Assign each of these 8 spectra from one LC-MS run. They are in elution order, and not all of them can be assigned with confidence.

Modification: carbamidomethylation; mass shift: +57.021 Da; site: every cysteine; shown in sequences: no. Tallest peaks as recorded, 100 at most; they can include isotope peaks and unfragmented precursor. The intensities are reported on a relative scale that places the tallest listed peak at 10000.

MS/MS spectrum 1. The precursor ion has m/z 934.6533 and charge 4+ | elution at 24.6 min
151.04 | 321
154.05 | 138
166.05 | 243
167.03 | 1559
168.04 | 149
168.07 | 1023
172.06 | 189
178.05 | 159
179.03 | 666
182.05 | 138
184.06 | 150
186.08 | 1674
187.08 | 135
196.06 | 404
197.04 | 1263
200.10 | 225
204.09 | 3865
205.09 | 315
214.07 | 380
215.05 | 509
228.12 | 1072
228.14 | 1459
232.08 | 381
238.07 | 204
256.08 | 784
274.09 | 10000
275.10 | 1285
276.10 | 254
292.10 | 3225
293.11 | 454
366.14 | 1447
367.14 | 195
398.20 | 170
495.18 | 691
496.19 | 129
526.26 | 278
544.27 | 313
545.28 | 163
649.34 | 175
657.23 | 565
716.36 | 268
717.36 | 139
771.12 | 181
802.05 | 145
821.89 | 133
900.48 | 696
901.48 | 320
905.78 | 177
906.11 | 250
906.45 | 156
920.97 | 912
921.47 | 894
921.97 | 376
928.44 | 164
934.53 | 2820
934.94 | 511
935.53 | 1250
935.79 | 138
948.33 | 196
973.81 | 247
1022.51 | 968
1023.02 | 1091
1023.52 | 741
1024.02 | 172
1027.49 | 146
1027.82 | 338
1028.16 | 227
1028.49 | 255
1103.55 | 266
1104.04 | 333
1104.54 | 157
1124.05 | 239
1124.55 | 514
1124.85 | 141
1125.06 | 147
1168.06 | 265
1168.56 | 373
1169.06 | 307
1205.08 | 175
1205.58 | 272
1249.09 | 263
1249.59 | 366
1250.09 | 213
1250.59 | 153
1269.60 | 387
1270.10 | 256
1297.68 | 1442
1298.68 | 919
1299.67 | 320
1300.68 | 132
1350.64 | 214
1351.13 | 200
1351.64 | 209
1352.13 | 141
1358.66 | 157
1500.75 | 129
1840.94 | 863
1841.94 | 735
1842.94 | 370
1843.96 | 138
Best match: not identified

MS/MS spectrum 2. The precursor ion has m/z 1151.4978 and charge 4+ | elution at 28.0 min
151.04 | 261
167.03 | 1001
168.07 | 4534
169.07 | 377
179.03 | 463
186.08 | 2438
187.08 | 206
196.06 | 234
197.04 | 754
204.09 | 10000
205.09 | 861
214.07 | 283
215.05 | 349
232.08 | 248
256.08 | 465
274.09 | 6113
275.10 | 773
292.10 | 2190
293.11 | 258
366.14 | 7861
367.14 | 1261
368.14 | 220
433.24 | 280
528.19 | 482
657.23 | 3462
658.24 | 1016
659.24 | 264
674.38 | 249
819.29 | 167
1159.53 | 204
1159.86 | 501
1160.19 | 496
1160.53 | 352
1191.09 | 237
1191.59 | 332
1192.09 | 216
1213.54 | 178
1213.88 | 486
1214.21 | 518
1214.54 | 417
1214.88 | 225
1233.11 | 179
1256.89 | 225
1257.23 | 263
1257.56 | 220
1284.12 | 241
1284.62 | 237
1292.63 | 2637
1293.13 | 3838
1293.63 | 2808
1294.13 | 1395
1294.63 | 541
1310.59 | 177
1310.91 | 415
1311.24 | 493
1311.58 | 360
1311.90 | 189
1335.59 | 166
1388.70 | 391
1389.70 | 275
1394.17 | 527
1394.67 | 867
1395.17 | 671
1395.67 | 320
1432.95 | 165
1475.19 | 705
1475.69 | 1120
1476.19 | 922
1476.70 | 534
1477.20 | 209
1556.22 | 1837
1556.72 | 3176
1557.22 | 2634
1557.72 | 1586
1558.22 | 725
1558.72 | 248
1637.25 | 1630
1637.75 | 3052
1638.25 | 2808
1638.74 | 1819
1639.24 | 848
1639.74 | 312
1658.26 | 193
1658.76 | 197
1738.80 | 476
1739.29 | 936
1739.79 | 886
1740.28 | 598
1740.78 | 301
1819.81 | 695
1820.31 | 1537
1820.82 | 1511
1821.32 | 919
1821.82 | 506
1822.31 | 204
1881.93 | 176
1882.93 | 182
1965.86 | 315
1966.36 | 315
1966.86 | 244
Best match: NNATVHEQVGGPSLTSDLQAQSK carrying about 2222 Da of N-glycan of unsettled composition, high, 90%
Explained peaks:
- y4+, 433.24
- y6+, 674.38
- y14+, 1388.70
- y18+, 1881.93
- HexNAc-2H2O, 168.07
- HexNAc-H2O, 186.08
- HexNAc, 204.09
- NeuAc-H2O, 274.09
- NeuAc, 292.10
- HexHexNAc, 366.14
- Hex2HexNAc, 528.19
- HexHexNAcNeuAc, 657.23
- Y0++, 1191.09
- Y1++, 1292.63
- Y2++, 1394.17
- Y3++, 1475.19
- Y4++, 1556.22
- Y5++, 1637.25
- HexNAc-2H2O isotope, 169.07
- HexNAc-H2O isotope, 187.08
- HexNAc isotope, 205.09
- NeuAc-H2O isotope, 275.10
- NeuAc isotope, 293.11
- HexHexNAc isotope, 367.14
- HexHexNAc 2nd isotope, 368.14
- HexHexNAcNeuAc isotope, 658.24
- HexHexNAcNeuAc 2nd isotope, 659.24
- Y0++ isotope, 1191.59
- Y0++ 2nd isotope, 1192.09
- Y1++ isotope, 1293.13
- Y1++ 2nd isotope, 1293.63
- Y1++ 3rd isotope, 1294.13
- y14+ isotope, 1389.70
- Y2++ isotope, 1394.67
- Y2++ 2nd isotope, 1395.17
- Y2++ 3rd isotope, 1395.67
- Y3++ isotope, 1475.69
- Y3++ 2nd isotope, 1476.19
- Y3++ 3rd isotope, 1476.70
- Y4++ isotope, 1556.72
- Y4++ 2nd isotope, 1557.22
- Y4++ 3rd isotope, 1557.72
- Y5++ isotope, 1637.75
- Y5++ 2nd isotope, 1638.25
- Y5++ 3rd isotope, 1638.74
- y18+ isotope, 1882.93

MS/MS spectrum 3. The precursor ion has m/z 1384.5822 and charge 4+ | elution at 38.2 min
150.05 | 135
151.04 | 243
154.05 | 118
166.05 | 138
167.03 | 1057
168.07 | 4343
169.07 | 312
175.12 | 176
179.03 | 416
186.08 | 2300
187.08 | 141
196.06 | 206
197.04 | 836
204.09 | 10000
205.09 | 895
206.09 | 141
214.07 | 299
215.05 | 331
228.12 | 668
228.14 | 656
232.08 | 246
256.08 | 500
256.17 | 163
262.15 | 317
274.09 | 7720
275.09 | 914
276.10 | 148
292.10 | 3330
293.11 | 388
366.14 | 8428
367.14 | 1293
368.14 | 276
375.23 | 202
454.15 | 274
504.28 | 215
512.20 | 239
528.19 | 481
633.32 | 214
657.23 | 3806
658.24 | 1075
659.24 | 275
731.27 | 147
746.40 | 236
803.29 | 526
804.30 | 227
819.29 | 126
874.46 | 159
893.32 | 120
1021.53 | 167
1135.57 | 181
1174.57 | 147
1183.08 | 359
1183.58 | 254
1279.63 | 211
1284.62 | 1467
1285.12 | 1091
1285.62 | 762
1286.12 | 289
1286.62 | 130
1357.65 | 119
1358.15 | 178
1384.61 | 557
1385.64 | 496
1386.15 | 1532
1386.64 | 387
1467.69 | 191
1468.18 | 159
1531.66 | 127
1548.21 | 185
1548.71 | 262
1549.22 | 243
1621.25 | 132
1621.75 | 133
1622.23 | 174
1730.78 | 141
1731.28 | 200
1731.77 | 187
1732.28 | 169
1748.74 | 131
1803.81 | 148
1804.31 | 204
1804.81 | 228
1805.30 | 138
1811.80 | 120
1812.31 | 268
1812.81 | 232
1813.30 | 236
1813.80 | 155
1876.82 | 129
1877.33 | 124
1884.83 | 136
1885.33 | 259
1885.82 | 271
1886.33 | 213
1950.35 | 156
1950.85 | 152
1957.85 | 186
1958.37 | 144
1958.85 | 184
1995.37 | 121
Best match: AALAAFNAQNNGSNFQLEEISR carrying about 3170 Da of N-glycan of unsettled composition, high, 90%
Explained peaks:
- y1+, 175.12
- y2+, 262.15
- y3+, 375.23
- y4+, 504.28
- y5+, 633.32
- y6+, 746.40
- y7+, 874.46
- y8+, 1021.53
- y9+, 1135.57
- y11+, 1279.63
- b3+, 256.17
- HexNAc-2H2O, 168.07
- HexNAc-H2O, 186.08
- HexNAc, 204.09
- NeuAc-H2O, 274.09
- NeuAc, 292.10
- HexHexNAc, 366.14
- HexHexNAcFuc, 512.20
- Hex2HexNAc, 528.19
- HexHexNAcNeuAc, 657.23
- Y0++, 1183.08
- Y1++, 1284.62
- Y1+Fuc++, 1357.65
- Y4++, 1548.21
- HexNAc-2H2O isotope, 169.07
- HexNAc-H2O isotope, 187.08
- HexNAc isotope, 205.09
- HexNAc 2nd isotope, 206.09
- NeuAc-H2O isotope, 275.09
- NeuAc-H2O 2nd isotope, 276.10
- NeuAc isotope, 293.11
- HexHexNAc isotope, 367.14
- HexHexNAc 2nd isotope, 368.14
- HexHexNAcNeuAc isotope, 658.24
- HexHexNAcNeuAc 2nd isotope, 659.24
- Y0++ isotope, 1183.58
- Y1++ isotope, 1285.12
- Y1++ 2nd isotope, 1285.62
- Y1++ 3rd isotope, 1286.12
- Y1+Fuc++ isotope, 1358.15
- Y4++ isotope, 1548.71
- Y4++ 2nd isotope, 1549.22

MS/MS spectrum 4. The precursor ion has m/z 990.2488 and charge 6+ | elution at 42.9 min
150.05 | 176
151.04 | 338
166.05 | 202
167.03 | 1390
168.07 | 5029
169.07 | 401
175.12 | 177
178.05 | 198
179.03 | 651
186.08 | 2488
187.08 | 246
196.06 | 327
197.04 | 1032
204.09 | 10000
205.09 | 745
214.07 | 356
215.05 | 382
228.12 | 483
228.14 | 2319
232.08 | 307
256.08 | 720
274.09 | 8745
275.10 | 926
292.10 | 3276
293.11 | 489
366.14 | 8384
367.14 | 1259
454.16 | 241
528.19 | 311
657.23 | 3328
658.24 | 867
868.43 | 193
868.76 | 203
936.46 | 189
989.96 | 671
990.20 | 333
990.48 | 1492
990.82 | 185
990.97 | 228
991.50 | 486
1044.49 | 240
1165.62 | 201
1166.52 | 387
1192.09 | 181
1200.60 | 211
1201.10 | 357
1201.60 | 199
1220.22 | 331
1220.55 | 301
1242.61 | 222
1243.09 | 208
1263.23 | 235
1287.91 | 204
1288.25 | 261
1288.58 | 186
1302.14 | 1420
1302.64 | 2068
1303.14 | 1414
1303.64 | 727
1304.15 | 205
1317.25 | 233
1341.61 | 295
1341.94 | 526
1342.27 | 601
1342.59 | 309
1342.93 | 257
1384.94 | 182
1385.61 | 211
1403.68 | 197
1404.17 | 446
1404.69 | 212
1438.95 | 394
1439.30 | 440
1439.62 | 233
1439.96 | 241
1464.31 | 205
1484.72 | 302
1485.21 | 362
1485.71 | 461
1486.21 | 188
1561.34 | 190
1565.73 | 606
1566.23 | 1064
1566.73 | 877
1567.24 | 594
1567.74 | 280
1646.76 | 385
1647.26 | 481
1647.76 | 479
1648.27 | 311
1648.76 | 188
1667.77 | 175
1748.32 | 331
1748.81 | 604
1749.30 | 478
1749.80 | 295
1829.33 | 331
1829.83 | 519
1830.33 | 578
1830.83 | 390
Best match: FNLTETSEAEIHQSFQHLLR carrying about 3535 Da of N-glycan of unsettled composition, taking the precursor as the M+1 isotope peak, high, 90%
Explained peaks:
- y1+, 175.12
- y9+, 1165.62
- HexNAc-2H2O, 168.07
- HexNAc-H2O, 186.08
- HexNAc, 204.09
- NeuAc-H2O, 274.09
- NeuAc, 292.10
- HexHexNAc, 366.14
- Hex2HexNAc, 528.19
- HexHexNAcNeuAc, 657.23
- Y1+++, 868.43
- Y0++, 1200.60
- Y1++, 1302.14
- Y2++, 1403.68
- Y3++, 1484.72
- Y4++, 1565.73
- Y5++, 1646.76
- HexNAc-2H2O isotope, 169.07
- HexNAc-H2O isotope, 187.08
- HexNAc isotope, 205.09
- NeuAc-H2O isotope, 275.10
- NeuAc isotope, 293.11
- HexHexNAc isotope, 367.14
- HexHexNAcNeuAc isotope, 658.24
- Y1+++ isotope, 868.76
- Y0++ isotope, 1201.10
- Y0++ 2nd isotope, 1201.60
- Y1++ isotope, 1302.64
- Y1++ 2nd isotope, 1303.14
- Y1++ 3rd isotope, 1303.64
- Y2++ isotope, 1404.17
- Y2++ 2nd isotope, 1404.69
- Y3++ isotope, 1485.21
- Y3++ 2nd isotope, 1485.71
- Y3++ 3rd isotope, 1486.21
- Y4++ isotope, 1566.23
- Y4++ 2nd isotope, 1566.73
- Y4++ 3rd isotope, 1567.24
- Y5++ isotope, 1647.26
- Y5++ 2nd isotope, 1647.76
- Y5++ 3rd isotope, 1648.27

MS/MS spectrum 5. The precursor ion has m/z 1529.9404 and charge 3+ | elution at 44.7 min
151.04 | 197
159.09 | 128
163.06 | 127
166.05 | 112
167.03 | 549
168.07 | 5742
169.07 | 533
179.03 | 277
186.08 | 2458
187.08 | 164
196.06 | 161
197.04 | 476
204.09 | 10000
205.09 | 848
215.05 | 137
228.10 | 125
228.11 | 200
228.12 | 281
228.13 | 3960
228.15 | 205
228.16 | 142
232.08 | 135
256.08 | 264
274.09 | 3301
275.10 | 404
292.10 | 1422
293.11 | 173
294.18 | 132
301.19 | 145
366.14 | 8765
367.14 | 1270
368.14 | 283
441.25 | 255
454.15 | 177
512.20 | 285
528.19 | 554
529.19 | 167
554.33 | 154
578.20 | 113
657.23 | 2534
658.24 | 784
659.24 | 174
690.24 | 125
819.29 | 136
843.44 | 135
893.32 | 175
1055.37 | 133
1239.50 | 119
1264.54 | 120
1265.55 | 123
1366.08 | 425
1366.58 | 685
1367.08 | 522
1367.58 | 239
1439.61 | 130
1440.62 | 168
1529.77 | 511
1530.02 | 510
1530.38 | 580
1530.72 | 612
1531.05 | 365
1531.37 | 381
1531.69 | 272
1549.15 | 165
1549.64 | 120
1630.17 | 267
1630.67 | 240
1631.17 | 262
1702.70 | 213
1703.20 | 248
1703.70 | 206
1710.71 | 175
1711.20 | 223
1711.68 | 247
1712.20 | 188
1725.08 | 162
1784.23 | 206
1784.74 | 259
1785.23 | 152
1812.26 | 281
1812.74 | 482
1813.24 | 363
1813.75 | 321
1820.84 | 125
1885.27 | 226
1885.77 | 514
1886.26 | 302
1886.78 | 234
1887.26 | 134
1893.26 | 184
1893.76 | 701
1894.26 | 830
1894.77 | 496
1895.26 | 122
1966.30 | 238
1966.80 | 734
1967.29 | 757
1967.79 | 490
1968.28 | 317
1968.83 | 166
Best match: CSDGWSFDATTLDDN[Glycan:HexNAc4Hex5Fuc1NeuAc1]GTMLFFK, high, 90%
Explained peaks:
- y2+, 294.18
- y3+, 441.25
- y4+, 554.33
- y7+, 843.44
- HexNAc-2H2O, 168.07
- HexNAc-H2O, 186.08
- HexNAc, 204.09
- NeuAc-H2O, 274.09
- NeuAc, 292.10
- HexHexNAc, 366.14
- HexHexNAcFuc, 512.20
- Hex2HexNAc, 528.19
- HexHexNAcNeuAc, 657.23
- Y0++, 1264.54
- Y1++, 1366.08
- Y5++, 1710.71
- imm W, 159.09
- HexNAc-2H2O isotope, 169.07
- HexNAc-H2O isotope, 187.08
- HexNAc isotope, 205.09
- NeuAc-H2O isotope, 275.10
- NeuAc isotope, 293.11
- HexHexNAc isotope, 367.14
- HexHexNAc 2nd isotope, 368.14
- Hex2HexNAc isotope, 529.19
- HexHexNAcNeuAc isotope, 658.24
- HexHexNAcNeuAc 2nd isotope, 659.24
- Y1++ isotope, 1366.58
- Y1++ 2nd isotope, 1367.08
- Y1++ 3rd isotope, 1367.58
- Y5++ isotope, 1711.20

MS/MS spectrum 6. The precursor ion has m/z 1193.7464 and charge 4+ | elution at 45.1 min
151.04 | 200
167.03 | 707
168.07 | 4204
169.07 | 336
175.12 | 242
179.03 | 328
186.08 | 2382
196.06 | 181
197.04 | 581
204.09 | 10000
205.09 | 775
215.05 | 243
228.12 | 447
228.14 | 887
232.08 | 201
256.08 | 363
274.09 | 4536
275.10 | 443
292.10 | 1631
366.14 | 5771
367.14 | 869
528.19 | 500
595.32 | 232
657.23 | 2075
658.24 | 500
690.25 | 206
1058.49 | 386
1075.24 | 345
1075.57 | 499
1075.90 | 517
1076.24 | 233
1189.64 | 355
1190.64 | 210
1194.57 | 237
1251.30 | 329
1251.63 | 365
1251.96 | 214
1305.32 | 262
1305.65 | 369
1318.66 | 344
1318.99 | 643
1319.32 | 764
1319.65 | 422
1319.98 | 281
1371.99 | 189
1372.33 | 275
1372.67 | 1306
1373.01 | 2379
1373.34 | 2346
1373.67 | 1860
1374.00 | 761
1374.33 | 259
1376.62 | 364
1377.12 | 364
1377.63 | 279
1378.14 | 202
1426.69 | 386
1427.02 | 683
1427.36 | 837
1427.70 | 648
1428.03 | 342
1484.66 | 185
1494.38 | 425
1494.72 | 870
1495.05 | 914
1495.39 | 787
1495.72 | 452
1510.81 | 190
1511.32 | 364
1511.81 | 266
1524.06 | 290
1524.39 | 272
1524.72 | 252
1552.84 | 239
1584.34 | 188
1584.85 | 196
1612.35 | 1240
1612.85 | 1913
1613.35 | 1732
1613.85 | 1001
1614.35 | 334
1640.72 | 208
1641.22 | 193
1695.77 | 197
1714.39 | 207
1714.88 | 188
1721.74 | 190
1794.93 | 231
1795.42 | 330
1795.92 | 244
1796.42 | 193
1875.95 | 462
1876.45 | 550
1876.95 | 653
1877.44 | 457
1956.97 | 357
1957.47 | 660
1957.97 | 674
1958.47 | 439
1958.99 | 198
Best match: no peptide assigned

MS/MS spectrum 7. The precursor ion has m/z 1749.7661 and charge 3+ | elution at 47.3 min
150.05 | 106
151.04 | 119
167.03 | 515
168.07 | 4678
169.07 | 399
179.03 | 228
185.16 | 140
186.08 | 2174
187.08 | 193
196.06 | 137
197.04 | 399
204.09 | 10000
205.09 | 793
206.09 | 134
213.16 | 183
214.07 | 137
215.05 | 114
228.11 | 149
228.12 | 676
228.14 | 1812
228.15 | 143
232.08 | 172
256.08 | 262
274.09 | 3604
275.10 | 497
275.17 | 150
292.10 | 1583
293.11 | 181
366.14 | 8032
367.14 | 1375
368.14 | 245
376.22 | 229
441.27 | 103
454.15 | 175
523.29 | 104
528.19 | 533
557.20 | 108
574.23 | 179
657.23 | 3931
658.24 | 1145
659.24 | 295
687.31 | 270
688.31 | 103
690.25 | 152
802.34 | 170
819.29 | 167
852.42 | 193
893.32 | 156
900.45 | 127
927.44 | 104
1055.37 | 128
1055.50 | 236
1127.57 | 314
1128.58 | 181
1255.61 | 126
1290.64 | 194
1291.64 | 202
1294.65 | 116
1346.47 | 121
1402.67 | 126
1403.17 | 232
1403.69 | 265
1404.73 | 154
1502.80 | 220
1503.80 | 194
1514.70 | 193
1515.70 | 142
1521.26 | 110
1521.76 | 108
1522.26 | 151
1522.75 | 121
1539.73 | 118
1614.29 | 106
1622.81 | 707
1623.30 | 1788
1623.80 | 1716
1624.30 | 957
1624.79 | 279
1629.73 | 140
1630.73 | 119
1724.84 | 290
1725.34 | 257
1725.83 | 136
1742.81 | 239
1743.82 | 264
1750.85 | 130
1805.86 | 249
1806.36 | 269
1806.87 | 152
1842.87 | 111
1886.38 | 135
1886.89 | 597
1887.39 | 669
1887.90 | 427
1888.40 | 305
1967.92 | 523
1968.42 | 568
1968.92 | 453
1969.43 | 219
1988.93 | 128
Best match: IVLDPSGSMNIYLVLDGSDSIGASN[Glycan:HexNAc4Hex5NeuAc2]FTGAK selected as M+1, high, 90%
Explained peaks:
- y3+, 275.17
- y4+, 376.22
- y5+, 523.29
- y9+, 852.42
- y16+, 1539.73
- b2+, 213.16
- b4+, 441.27
- b9+, 900.45
- b11+, 1127.57
- b12+, 1290.64
- b14+, 1502.80
- a2+, 185.16
- HexNAc-2H2O, 168.07
- HexNAc-H2O, 186.08
- HexNAc, 204.09
- NeuAc-H2O, 274.09
- NeuAc, 292.10
- HexHexNAc, 366.14
- Hex2HexNAc, 528.19
- HexHexNAcNeuAc, 657.23
- Y0++, 1521.26
- Y1++, 1622.81
- Y4++, 1886.38
- int(PSGSMN), 574.23
- HexNAc-2H2O isotope, 169.07
- HexNAc-H2O isotope, 187.08
- HexNAc isotope, 205.09
- HexNAc 2nd isotope, 206.09
- NeuAc-H2O isotope, 275.10
- NeuAc isotope, 293.11
- HexHexNAc isotope, 367.14
- HexHexNAc 2nd isotope, 368.14
- HexHexNAcNeuAc isotope, 658.24
- HexHexNAcNeuAc 2nd isotope, 659.24
- b11+ isotope, 1128.58
- b12+ isotope, 1291.64
- b14+ isotope, 1503.80
- Y0++ isotope, 1521.76
- Y0++ 2nd isotope, 1522.26
- Y1++ isotope, 1623.30
- Y1++ 2nd isotope, 1623.80
- Y1++ 3rd isotope, 1624.30
- Y4++ isotope, 1886.89
- Y4++ 2nd isotope, 1887.39
- Y4++ 3rd isotope, 1887.90

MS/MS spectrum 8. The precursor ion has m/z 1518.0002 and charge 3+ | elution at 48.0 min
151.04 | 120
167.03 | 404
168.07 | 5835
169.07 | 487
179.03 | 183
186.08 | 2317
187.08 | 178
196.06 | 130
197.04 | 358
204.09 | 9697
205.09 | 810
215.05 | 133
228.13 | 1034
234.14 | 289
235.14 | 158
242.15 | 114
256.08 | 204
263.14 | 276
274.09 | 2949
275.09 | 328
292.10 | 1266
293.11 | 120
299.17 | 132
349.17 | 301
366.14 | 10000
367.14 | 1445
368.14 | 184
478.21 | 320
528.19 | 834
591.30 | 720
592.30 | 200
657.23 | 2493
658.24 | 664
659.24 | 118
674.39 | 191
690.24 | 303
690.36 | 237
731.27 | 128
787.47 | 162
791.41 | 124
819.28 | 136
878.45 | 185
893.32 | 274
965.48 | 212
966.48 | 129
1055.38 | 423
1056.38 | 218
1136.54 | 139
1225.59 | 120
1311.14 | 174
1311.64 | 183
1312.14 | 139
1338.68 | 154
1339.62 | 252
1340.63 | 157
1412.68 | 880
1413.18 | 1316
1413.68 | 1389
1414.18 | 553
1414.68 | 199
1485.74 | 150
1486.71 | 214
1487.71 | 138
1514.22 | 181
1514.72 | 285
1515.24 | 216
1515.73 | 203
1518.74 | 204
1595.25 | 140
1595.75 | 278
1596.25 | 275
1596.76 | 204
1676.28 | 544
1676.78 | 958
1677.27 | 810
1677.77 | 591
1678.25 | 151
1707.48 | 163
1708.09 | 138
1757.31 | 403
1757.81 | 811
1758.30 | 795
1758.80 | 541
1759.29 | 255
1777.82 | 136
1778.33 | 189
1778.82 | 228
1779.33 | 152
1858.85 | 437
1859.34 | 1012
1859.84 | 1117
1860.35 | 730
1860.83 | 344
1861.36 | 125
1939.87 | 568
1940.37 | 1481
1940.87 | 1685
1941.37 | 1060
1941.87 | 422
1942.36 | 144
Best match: VYLQGLIDCYLFGNSSTVLEDSK with an N-glycan of about 1931 Da, composition not settled, high, 90%
Explained peaks:
- y2+, 234.14
- y3+, 349.17
- y4+, 478.21
- y5+, 591.30
- y6+, 690.36
- y7+, 791.41
- y8+, 878.45
- y9+, 965.48
- y11+, 1136.54
- b2+, 263.14
- b6+, 674.39
- b7+, 787.47
- b10+, 1225.59
- b11+, 1338.68
- b12+, 1485.74
- a2+, 235.14
- HexNAc-2H2O, 168.07
- HexNAc-H2O, 186.08
- HexNAc, 204.09
- HexHexNAc, 366.14
- Hex2HexNAc, 528.19
- Y0++, 1311.14
- Y1++, 1412.68
- Y2++, 1514.22
- Y3++, 1595.25
- Y4++, 1676.28
- Y5++, 1757.31
- int(LQ), 242.15
- int(LQG), 299.17
- HexNAc-2H2O isotope, 169.07
- HexNAc-H2O isotope, 187.08
- HexNAc isotope, 205.09
- HexHexNAc isotope, 367.14
- HexHexNAc 2nd isotope, 368.14
- y5+ isotope, 592.30
- y9+ isotope, 966.48
- Y0++ isotope, 1311.64
- Y0++ 2nd isotope, 1312.14
- Y1++ isotope, 1413.18
- Y1++ 2nd isotope, 1413.68
- Y1++ 3rd isotope, 1414.18
- Y2++ isotope, 1514.72
- Y3++ isotope, 1595.75
- Y3++ 2nd isotope, 1596.25
- Y3++ 3rd isotope, 1596.76
- Y4++ isotope, 1676.78
- Y4++ 2nd isotope, 1677.27
- Y4++ 3rd isotope, 1677.77
- Y5++ isotope, 1757.81
- Y5++ 2nd isotope, 1758.30
- Y5++ 3rd isotope, 1758.80

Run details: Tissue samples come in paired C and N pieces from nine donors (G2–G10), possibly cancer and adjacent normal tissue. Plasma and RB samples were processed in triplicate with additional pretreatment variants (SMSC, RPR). Conditions of this sample: material: serum. Proteins were subjected to digestion with trypsin. Peptides were fragmented with HCD.